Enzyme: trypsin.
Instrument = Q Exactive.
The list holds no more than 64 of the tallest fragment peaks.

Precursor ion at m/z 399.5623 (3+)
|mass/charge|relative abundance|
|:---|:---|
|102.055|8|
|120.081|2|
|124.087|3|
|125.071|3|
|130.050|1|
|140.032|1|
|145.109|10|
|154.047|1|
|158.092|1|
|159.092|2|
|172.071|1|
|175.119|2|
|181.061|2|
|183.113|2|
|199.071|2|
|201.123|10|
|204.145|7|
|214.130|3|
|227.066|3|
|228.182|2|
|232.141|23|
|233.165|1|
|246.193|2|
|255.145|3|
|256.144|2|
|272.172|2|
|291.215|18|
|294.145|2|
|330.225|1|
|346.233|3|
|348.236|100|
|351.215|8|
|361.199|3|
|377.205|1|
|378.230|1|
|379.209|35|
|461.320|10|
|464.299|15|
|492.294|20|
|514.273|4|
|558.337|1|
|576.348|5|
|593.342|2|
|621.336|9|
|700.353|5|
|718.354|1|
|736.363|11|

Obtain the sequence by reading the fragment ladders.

The 3+ precursor at m/z 399.5623 corresponds to a neutral mass of 1195.665 Da.

The y ions, taken from the C-terminus, build up from water plus a proton (19.018):
y1 291.215: +272.197 = K(+144.10)
y2 348.236: +57.021 = G
y3 461.320: +113.084 = L/I
y4 576.348: +115.028 = D
From the final y ion to the full peptide (MH+): 620.32 = a gap (residues unknown)

Start at 1.007 (a proton) and follow the b series from the N-terminus:
b1 232.141: +231.134 = S with the terminal +144.10
b2 379.209: +147.068 = F
b3 492.294: +113.085 = L/I
b4 621.336: +129.042 = E
b5 736.363: +115.027 = D
Beyond the last b ion, up to the whole peptide (MH+, less water): 442.30 = a gap (residues unknown)

Spectrum assigned to [iTRAQ4plex]-SFLEDLGK[iTRAQ4plex] (calc. 1195.669 Da). The ladders do not distinguish L from I.

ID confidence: 99%
Assignments:
348.236  y_2
379.209  b_2
232.141  b_1
492.294  b_3
291.215  y_1
464.299  a_3
736.363  b_5
145.109  whole tag
461.320  y_3
621.336  b_4
351.215  a_2
102.055  immonium E
204.145  a_1
576.348  y_4
361.199  b_2-H2O
120.081  immonium F
593.342  a_4
558.337  y_4-H2O
718.354  b_5-H2O
330.225  y_2-H2O